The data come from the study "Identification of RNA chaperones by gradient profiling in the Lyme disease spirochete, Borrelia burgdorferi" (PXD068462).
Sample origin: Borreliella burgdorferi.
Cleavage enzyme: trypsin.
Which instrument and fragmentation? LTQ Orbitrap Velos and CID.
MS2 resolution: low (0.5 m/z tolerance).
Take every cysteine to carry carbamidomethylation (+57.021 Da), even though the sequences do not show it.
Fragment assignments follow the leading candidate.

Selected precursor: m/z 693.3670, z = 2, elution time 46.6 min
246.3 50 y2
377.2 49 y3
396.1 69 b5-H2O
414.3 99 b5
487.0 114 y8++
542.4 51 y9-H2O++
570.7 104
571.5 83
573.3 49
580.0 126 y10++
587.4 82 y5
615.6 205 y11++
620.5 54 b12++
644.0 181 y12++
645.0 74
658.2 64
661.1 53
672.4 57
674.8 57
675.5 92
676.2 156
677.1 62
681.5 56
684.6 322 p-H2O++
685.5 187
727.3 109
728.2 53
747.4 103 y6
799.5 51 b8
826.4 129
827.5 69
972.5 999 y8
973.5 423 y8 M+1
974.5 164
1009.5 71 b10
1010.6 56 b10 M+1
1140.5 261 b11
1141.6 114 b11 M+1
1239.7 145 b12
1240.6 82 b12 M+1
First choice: VGAGEPKCPLMVK
Certainty: 99%
Formula: C60H104N16O17S2
Calculated mass: 1384.7207 Da
Precursor error: -0.9 ppm
Explained intensity: 70%
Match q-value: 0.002
Protein: Transthyretin (TTR, O46375)
Protein positions: 23-35
Peptide ends: one end was not made by the enzyme
Order not shown by the fragments: G4-E5, P6-K7, P9-L10